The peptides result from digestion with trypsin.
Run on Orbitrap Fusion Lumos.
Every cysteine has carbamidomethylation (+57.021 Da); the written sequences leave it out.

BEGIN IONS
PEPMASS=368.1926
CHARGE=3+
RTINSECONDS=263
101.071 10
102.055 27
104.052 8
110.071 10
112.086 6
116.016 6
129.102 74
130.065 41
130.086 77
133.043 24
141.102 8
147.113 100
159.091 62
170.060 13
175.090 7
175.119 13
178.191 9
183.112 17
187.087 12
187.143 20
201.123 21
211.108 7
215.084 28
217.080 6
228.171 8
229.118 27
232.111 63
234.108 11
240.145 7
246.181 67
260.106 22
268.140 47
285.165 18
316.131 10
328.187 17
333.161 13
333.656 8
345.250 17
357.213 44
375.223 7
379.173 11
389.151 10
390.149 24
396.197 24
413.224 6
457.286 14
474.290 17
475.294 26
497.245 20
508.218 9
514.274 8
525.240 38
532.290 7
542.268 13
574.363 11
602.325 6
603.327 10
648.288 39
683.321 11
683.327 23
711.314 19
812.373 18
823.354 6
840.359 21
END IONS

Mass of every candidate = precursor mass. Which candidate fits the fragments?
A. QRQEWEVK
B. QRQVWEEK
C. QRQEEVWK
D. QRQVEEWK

Option: A; peptide: QRQEWEVK. The b and y ions that match come to 6 for A, 3 for B, 4 for C and 3 for D.

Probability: 0.99
Fragment annotation: 147.113 is y1; 246.181 is y2; 375.223 is y3; 285.165 is b2; 413.224 is b3; 542.268 is b4; 129.102 is y1-H2O; 130.086 is y1-NH3; 228.171 is y2-H2O; 357.213 is y3-H2O; 268.140 is b2-NH3; 396.197 is b3-NH3; 525.240 is b4-NH3; 711.314 is b5-NH3; 840.359 is b6-NH3; 101.071 is a1; 514.274 is a4; 102.055 is Imm-E; 112.086 is Imm-R-NH3; 159.091 is Imm-W